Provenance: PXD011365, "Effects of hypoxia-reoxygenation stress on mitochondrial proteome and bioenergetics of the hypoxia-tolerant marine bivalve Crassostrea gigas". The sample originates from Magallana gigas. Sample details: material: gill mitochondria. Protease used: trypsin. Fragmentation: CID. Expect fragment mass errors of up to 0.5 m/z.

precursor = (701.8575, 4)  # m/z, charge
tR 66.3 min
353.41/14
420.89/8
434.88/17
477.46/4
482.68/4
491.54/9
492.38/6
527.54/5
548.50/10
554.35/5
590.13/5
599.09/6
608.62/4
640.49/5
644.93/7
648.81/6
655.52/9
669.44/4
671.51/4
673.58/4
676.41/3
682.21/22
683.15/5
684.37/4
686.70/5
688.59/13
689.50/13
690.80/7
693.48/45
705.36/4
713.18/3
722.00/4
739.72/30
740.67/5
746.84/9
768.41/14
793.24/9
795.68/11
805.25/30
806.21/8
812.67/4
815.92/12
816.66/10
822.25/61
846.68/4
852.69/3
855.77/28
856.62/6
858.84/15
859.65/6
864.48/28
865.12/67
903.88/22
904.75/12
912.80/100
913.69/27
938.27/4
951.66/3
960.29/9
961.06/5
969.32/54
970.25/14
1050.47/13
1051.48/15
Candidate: NVKPEHYLNTMDFLQAIRETQEK - 0.99
Molecular formula: C123H194N34O39S
Error: +1.6 ppm
Cleavages seen: 8 of 22
Neutral mass: 2803.401 Da
Order not fixed by the main ion series: N1-H6, F13-A16, I17-K23
Peak annotations: 912.80 is y15²⁺ | 969.32 is y16²⁺ | 739.72 is y12²⁺ | 805.25 is y13²⁺ | 855.77 is y14²⁺ | 682.21 is y11²⁺ | 434.88 is b7²⁺ | 353.41 is b6²⁺ | 1050.47 is y17²⁺ | 548.50 is b9²⁺ | 491.54 is b8²⁺ | 655.52 is b11-H2O²⁺ | 705.36 is b6 | 722.00 is b12²⁺ | 951.66 is b16²⁺